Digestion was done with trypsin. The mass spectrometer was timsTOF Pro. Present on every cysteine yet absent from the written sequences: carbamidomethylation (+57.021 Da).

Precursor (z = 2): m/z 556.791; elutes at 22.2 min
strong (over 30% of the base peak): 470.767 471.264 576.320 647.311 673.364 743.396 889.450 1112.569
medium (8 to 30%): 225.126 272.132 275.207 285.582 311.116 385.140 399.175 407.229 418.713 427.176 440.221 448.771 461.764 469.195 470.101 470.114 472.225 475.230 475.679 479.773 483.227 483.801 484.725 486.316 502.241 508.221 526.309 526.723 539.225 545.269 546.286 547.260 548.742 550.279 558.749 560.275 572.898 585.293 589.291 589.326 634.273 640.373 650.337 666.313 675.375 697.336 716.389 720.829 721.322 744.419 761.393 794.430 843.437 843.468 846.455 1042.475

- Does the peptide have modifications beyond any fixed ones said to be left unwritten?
  Modifications to report: none.

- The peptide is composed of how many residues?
  10 residues long.

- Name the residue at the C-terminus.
  Lysine, symbol K.

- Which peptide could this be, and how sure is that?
  GDPVAPWDKK
P(correct): 99%

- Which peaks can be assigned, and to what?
  y2 = 275.21, y4 = 576.32, y5 = 673.36, y6 = 744.42, y7 = 843.47, y8^2 = 470.77, b5 = 440.22, y8-H2O^2 = 461.76, b9-NH3^2 = 475.23, prec = 1112.57

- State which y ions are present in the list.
  y2, y4, y5, y6, y7 and y8.

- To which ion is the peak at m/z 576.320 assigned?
  m/z 576.320 represents y4, namely the last 4 residues (WDKK), charge 1+.

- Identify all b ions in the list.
  b5.

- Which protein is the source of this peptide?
  Multifunctional fatty acid oxidation complex subunit alpha FadJ (CCNA_00074, A0A0H3C4F3), residues 214 to 223.